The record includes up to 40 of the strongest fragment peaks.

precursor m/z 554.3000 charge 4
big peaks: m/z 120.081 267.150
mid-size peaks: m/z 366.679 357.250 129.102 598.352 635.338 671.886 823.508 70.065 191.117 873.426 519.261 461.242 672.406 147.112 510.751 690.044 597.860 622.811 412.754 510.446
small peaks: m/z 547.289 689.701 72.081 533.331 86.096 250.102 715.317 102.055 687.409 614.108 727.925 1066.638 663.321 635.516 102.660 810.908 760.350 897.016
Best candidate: FFQHEALFENKPLAQGPLK
ID confidence: very likely
Molecular formula: C105H156N26O27 | Theoretical neutral mass: 2213.1633 Da | Precursor error: +3.4 ppm | Explained intensity: 57% | Backbone bonds with an ion: 8 of 18 | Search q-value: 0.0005 | Organism: Equus caballus | Precursor neutral mass: 2213.171 Da
Identified fragments: [(70.065, "immonium P"), (86.096, "immonium L/I"), (102.055, "immonium E"), (120.081, "immonium F"), (129.102, "y1-H2O"), (147.112, "y1"), (267.150, "a2"), (357.250, "y3"), (461.242, "internal-EALF"), (510.751, "b8++"), (519.261, "internal-FENK"), (533.331, "y10++"), (689.701, "y18+++"), (727.925, "y13++"), (760.350, "b6"), (823.508, "y8"), (873.426, "b7")]

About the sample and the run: Species of origin: Equus caballus. Peptides were generated by digestion with trypsin. Fragmentation method: CID.